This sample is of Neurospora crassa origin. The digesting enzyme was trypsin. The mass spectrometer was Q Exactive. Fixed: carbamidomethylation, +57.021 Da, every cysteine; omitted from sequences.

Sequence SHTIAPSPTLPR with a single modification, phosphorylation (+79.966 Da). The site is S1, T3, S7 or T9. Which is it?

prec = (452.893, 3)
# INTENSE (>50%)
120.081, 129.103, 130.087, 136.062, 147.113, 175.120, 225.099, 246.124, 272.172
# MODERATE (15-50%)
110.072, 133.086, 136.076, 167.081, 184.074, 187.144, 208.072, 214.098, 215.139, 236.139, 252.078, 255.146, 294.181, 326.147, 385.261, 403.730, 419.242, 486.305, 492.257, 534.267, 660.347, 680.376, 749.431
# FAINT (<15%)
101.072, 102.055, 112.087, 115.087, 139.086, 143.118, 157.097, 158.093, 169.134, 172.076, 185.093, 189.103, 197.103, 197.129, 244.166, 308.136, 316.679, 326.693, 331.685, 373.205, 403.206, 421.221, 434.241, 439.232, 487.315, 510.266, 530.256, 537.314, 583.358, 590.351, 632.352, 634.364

So it is S7: SHTIAPS(+79.97)PTLPR. On the basis of y4 at 486.305 and y5 at 583.358, the site that fits is S7, not T9. S7 fits b3 at 326.147, b4 at 439.232 and b5 at 510.266; the alternative, T3, fails to. The signal assigned to b2 at 225.099, b3 at 326.147 and b5 at 510.266 is compatible with S7 and not with S1.

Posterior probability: 99%
Interpreted peaks: immonium H (110.072) | immonium R-NH3 (112.087) | y1-NH3 (158.093) | y1 (175.120) | a2 (197.103) | b2 (225.099) | y2-NH3 (255.146) | y2 (272.172) | b3-H2O (308.136) | b3 (326.147) | y6-H3PO4++ (326.693) | y3 (385.261) | b4-H2O (421.221) | b4 (439.232) | y4 (486.305) | b5-H2O (492.257) | b5 (510.266) | y5 (583.358) | y7-H3PO4 (749.431)